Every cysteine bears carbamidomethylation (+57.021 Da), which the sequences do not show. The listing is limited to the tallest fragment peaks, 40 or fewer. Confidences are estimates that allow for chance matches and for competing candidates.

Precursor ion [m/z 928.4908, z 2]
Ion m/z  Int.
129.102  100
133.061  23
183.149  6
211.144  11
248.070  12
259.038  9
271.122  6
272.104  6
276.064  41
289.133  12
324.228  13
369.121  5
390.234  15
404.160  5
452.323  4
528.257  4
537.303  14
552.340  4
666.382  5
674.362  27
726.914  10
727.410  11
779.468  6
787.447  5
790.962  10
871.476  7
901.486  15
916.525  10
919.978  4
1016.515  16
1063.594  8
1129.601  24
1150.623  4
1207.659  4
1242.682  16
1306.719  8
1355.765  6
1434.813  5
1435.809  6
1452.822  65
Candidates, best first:
#1 DCKPLLLDNIHFSGVK | 99%
Mods: only the fixed ones | Elemental formula: C83H134N22O24S | Theoretical neutral mass: 1854.9662 Da | Observed mass: 1854.967 Da
Fragment annotation: y1-H2O (129.102), y13 (1452.822), b2 (276.064), y6 (674.362), y10 (1129.601), y9 (1016.515), y11 (1242.682), y4 (390.234), y8 (901.486), y5 (537.303), PLL internal (324.228), a2 (248.070), CK internal (289.133), y13²⁺ isotope (727.410), PL internal (211.144), y13²⁺ (726.914), y14²⁺ (790.962), y12 (1355.765), PL-CO internal (183.149), y13-H2O isotope (1435.809), y7 (787.447), y13-H2O (1434.813), b3 (404.160), PLLLDN internal (666.382), PLLLD internal (552.340), KPLL internal (452.323), precursor-NH3²⁺ (919.978)

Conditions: The sample: run type: standard. Note that fragmentation was by HCD. No biological sample was used; the peptides were synthesised.